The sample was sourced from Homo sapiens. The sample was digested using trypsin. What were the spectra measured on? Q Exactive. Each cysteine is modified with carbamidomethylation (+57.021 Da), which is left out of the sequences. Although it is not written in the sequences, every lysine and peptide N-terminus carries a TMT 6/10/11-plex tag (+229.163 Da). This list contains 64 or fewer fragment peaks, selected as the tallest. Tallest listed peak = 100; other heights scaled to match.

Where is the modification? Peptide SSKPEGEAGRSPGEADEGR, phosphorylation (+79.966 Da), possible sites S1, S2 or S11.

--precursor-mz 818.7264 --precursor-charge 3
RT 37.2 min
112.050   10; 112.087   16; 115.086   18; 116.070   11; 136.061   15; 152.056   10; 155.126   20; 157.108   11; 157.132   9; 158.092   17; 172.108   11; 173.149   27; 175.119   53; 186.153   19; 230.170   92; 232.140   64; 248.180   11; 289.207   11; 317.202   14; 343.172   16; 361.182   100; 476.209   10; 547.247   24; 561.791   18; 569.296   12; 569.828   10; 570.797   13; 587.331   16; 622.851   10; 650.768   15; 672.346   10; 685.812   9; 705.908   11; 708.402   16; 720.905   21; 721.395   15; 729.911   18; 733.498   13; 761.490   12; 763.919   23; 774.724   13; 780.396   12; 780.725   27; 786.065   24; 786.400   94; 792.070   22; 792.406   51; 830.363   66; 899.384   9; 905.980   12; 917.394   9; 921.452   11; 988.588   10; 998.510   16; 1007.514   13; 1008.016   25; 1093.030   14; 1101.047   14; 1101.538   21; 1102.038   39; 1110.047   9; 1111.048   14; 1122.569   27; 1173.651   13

It sits on S11: SSKPEGEAGRS(ph)PGEADEGR. Ion evidence (b7 2+ at 587.331, b3 at 761.490 and b7 at 1173.651) fits S11, not S2. A fit to b1 at 317.202, b7 2+ at 587.331 and b7 at 1173.651 is obtained with S11 and not with S1.

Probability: 99%
Peaks accounted for: 112.087 (R-NH3 immonium), 157.108 (y1-H2O), 158.092 (y1-NH3), 175.119 (y1), 230.170 (intact tag), 232.140 (y2), 289.207 (a1), 317.202 (b1), 343.172 (y3-H2O), 361.182 (y3), 476.209 (y4), 547.247 (y5), 587.331 (b7 2+), 622.851 (b8 2+), 733.498 (a3), 761.490 (b3), 763.919 (b11-H3PO4 2+), 786.065 (parent-H3PO4 3+), 830.363 (y8), 899.384 (y9-H3PO4), 998.510 (b16-H3PO4 2+), 1173.651 (b7)